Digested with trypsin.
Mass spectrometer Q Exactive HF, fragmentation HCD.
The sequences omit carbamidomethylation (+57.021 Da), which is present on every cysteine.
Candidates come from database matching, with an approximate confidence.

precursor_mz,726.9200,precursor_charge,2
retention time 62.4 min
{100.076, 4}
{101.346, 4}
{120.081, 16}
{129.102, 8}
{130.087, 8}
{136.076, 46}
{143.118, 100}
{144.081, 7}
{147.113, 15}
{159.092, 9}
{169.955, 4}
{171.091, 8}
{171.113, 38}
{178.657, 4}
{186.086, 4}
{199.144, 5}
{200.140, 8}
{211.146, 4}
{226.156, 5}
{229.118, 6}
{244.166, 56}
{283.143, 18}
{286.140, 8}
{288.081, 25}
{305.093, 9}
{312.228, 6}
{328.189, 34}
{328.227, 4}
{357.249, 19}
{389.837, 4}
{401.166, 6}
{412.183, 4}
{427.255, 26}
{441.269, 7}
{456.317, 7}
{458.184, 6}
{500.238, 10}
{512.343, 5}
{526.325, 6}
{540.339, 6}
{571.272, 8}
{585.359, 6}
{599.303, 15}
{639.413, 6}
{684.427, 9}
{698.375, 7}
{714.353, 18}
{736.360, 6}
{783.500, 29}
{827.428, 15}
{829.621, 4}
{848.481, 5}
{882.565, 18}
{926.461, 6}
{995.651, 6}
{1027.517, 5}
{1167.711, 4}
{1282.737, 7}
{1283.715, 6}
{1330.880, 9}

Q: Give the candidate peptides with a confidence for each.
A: AVDGDLVVVEVLPK
Reliability: 99%
Close rivals: -

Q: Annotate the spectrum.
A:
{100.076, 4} unassigned
{101.346, 4} unassigned
{120.081, 16} unassigned
{129.102, 8} y1-H2O
{130.087, 8} y1-NH3
{136.076, 46} unassigned
{143.118, 100} a2
{144.081, 7} unassigned
{147.113, 15} y1
{159.092, 9} unassigned
{169.955, 4} unassigned
{171.091, 8} unassigned
{171.113, 38} b2
{178.657, 4} unassigned
{186.086, 4} unassigned
{199.144, 5} internal-VV
{200.140, 8} unassigned
{211.146, 4} internal-LP
{226.156, 5} y2-H2O
{229.118, 6} internal-DL
{244.166, 56} y2
{283.143, 18} unassigned
{286.140, 8} b3
{288.081, 25} internal-DGD
{305.093, 9} unassigned
{312.228, 6} internal-LVV
{328.189, 34} internal-DLV
{328.227, 4} unassigned
{357.249, 19} y3
{389.837, 4} unassigned
{401.166, 6} internal-DGDL
{412.183, 4} unassigned
{427.255, 26} internal-DLVV
{441.269, 7} internal-VEVL
{456.317, 7} y4
{458.184, 6} b5
{500.238, 10} unassigned
{512.343, 5} unassigned
{526.325, 6} unassigned
{540.339, 6} unassigned
{571.272, 8} b6
{585.359, 6} y5
{599.303, 15} unassigned
{639.413, 6} unassigned
{684.427, 9} y6
{698.375, 7} unassigned
{714.353, 18} unassigned
{736.360, 6} unassigned
{783.500, 29} y7
{827.428, 15} unassigned
{829.621, 4} unassigned
{848.481, 5} unassigned
{882.565, 18} y8
{926.461, 6} unassigned
{995.651, 6} y9
{1027.517, 5} unassigned
{1167.711, 4} unassigned
{1282.737, 7} y12
{1283.715, 6} unassigned
{1330.880, 9} unassigned

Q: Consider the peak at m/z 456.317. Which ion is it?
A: m/z 456.317 is due to y4, that is, the last 4 residues (VLPK), charge 1+.